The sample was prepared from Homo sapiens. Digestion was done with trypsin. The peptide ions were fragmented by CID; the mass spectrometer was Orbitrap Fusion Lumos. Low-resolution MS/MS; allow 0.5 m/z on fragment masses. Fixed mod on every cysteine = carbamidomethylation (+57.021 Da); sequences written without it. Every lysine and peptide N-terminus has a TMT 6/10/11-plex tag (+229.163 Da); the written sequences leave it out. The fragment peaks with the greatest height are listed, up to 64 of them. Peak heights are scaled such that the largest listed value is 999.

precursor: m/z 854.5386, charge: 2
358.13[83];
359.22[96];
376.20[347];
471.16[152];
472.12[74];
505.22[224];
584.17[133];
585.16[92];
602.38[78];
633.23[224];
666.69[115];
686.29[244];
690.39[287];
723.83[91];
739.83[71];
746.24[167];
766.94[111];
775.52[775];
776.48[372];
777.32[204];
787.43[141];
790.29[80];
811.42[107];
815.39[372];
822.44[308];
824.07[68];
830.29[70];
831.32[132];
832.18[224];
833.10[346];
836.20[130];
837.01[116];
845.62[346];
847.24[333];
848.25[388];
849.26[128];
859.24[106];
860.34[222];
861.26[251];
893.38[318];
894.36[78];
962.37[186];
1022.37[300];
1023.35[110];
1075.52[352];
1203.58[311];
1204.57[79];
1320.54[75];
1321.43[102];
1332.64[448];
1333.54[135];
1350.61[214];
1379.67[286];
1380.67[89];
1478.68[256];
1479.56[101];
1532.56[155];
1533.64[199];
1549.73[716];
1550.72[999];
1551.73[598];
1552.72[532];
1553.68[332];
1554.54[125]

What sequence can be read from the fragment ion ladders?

Given a precursor m/z of 854.5386 and a charge of 2+, the neutral mass equals 1707.063 Da.

Here is the y series, read from the C-terminus and starting from water plus a proton (19.018):
y1 376.20: +357.18 = K(+229.16)
y2 505.22: +129.02 = E
y3 633.23: +128.01 = Q
y4 746.24: +113.01 = L/I
y5 893.38: +147.14 = F
y6 1022.37: +128.99 = E
y7 1379.67: +357.30 = K(+229.16)
From: last y ion; to: whole peptide (MH+); difference: 328.40 = V with the terminal +229.16

b series, read from the N-terminus, beginning at a proton (1.007):
b2 686.29: +685.28 = a gap, perhaps K(+229.16) + V, after taking off the terminal +229.16
b3 815.39: +129.10 = E
b4 962.37: +146.98 = F
b5 1075.52: +113.15 = L/I
b6 1203.58: +128.06 = Q
b7 1332.64: +129.06 = E
Going from the last b ion to the whole peptide (MH+ minus water): 357.42 = K(+229.16)

Result: VKEFLQEK, 1707.054 Da (calculated). The mass differences alone cannot distinguish L from I.

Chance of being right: 99%
Peak assignments:
| m/z | ion |
|---|---|
| 1332.64 | b7 |
| 815.39 | b3 |
| 1075.52 | b5 |
| 376.20 | y1 |
| 845.62 | prec-18^2 |
| 893.38 | y5 |
| 1203.58 | b6 |
| 1022.37 | y6 |
| 690.39 | y7^2 |
| 1379.67 | y7 |
| 686.29 | b2 |
| 633.23 | y3 |
| 505.22 | y2 |
| 962.37 | b4 |
| 746.24 | y4 |
| 787.43 | a3 |
| 1333.54 | b7 13C |
| 1023.35 | y6 13C |
| 1380.67 | y7 13C |
| 358.13 | y1-18 |
| 1204.57 | b6 13C |
| 894.36 | y5 13C |
| 602.38 | b6^2 |